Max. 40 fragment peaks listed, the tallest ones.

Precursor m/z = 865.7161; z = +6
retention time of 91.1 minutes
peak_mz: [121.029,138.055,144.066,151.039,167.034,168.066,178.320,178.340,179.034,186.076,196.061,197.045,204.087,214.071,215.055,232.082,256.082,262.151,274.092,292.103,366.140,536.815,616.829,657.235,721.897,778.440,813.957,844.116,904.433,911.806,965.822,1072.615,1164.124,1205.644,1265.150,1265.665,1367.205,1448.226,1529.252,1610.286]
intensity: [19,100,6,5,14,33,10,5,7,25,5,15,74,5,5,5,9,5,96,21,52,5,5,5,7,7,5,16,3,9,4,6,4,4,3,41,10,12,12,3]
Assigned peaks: 262.151 is y2 +SR; 1072.615 is b5; 536.815 is b5++; 616.829 is b6++ +C[Carbamidomethyl]; 721.897 is b8++ +PL; 778.440 is b9++ +L; 813.957 is b10++ +A; 138.055 is oxonium HexNAc fragment; 144.066 is oxonium HexNAc fragment; 168.066 is oxonium HexNAc-2H2O; 186.076 is oxonium HexNAc-H2O; 204.087 is oxonium HexNAc; 274.092 is oxonium NeuAc-H2O; 292.103 is oxonium NeuAc; 366.140 is oxonium HexHexNAc; 657.235 is oxonium HexHexNAcNeuAc; 844.116 is Y1+++; 911.806 is Y2+++; 965.822 is Y3+++; 1164.124 is Y0++; 1265.665 is Y1++; 1367.205 is Y2++; 1448.226 is Y3++; 1529.252 is Y4++; 1610.286 is Y5++
Peptide matches:
  [TMT6plex]-K[TMT6plex]LC[Carbamidomethyl]PDC[Carbamidomethyl]PLLAPLN[Glycan:HexNAc5Hex6NeuAc3]DSR via the M+1 peak (probable)
Mods: a TMT 6/10/11-plex tag on the N-terminus, a TMT 6/10/11-plex tag on K1, carbamidomethylation on C3, carbamidomethylation on C6 and an N-glycan of composition HexNAc5Hex6NeuAc3 on N13 | Calculated mass: 5187.2544 Da | Matched intensity: 83% | Bonds covered: 6 of 15 | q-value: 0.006 | Organism: Bos taurus | Precursor neutral mass: 5188.253 Da (M+1 peak) | Residues the ladder does not order: K1-D5, P7-L8, P11-D14, S15-R16

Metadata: The sample was sourced from Homo sapiens. The sample: material: cultured cells. The proteins underwent trypsin digestion. The instrument in this experiment was Orbitrap Fusion Lumos; ions were fragmented by HCD.